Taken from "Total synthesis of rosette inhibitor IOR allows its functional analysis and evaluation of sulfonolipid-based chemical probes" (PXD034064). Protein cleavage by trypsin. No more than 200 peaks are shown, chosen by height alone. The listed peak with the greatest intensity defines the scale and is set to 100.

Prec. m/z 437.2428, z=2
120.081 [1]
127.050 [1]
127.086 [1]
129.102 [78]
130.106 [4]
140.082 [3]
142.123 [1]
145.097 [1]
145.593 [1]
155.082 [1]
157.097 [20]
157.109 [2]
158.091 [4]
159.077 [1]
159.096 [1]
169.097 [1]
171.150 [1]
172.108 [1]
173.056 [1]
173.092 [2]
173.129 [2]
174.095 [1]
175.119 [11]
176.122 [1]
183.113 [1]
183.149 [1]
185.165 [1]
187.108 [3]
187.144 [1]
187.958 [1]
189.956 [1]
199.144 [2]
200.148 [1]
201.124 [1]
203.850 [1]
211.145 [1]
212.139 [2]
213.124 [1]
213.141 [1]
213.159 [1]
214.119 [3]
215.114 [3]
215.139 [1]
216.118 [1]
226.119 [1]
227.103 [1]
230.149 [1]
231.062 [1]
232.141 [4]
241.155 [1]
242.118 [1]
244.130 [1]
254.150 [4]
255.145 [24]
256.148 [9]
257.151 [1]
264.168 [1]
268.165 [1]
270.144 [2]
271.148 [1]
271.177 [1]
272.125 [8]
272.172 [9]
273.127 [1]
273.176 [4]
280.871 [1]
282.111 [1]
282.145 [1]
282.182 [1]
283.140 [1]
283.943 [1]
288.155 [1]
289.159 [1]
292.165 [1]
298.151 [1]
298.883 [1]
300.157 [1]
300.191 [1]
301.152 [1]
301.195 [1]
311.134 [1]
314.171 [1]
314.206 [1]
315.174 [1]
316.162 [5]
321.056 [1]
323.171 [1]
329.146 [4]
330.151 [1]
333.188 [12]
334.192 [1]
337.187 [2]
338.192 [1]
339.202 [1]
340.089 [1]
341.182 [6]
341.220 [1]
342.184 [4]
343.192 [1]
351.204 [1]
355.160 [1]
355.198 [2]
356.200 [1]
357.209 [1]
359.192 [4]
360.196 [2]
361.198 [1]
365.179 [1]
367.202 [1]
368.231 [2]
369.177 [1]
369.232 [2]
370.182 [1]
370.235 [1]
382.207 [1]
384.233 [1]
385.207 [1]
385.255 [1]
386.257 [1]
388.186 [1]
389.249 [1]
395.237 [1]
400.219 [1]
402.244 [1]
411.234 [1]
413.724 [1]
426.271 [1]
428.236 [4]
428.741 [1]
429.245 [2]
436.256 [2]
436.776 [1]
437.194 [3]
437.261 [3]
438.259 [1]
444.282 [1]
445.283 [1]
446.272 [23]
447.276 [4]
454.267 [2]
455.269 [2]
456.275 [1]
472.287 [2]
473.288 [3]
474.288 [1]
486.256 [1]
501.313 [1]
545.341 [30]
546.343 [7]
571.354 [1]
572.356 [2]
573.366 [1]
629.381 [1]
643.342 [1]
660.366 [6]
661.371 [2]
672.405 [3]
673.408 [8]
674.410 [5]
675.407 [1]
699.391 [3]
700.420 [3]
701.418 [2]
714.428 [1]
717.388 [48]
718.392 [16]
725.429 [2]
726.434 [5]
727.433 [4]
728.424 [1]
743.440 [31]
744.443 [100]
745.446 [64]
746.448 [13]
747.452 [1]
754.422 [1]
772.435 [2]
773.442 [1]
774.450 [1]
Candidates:
  GVGDVLTGR (99%)
Theoretical neutral mass: 872.4716 Da | Intensity explained: 43% | Cleavages seen: 7 of 8 | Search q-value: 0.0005 | Protein match: Elongation factor 1 alpha long form (PTSG_02256, F2U1N5) | Location: 270-278 | Taxon: Salpingoeca rosetta | Order not shown by the fragments: G1-V2
Peak labels: 129.102 -> a2, 130.106 -> a2 isotope, 157.097 -> b2, 157.109 -> y1-18, 158.091 -> y1-17, 159.077 -> int TG, 159.096 -> y1-17 isotope, 173.056 -> int GD, 175.119 -> y1, 176.122 -> y1 isotope, 185.165 -> int VL-28, 187.144 -> int LT-28, 213.159 -> int VL, 214.119 -> b3, 215.114 -> y2-17, 215.139 -> int LT, 216.118 -> y2-17 isotope, 232.141 -> y2, 264.168 -> y5-18^2+, 272.125 -> int VGD, 273.127 -> int VGD isotope, 301.152 -> a4, 311.134 -> b4-18, 314.206 -> int VLT, 315.174 -> y3-18, 316.162 -> y3-17, 329.146 -> b4, 330.151 -> b4 isotope, 333.188 -> y3, 334.192 -> y3 isotope, 385.207 -> int GDVL, 400.219 -> y8-17^2+, 428.236 -> precursor-18^2+, 428.741 -> precursor-18^2+ isotope, 429.245 -> y4-17, 446.272 -> y4, 447.276 -> y4 isotope, 545.341 -> y5, 546.343 -> y5 isotope, 643.342 -> y6-17, 660.366 -> y6, 661.371 -> y6 isotope, 717.388 -> y7, 718.392 -> y7 isotope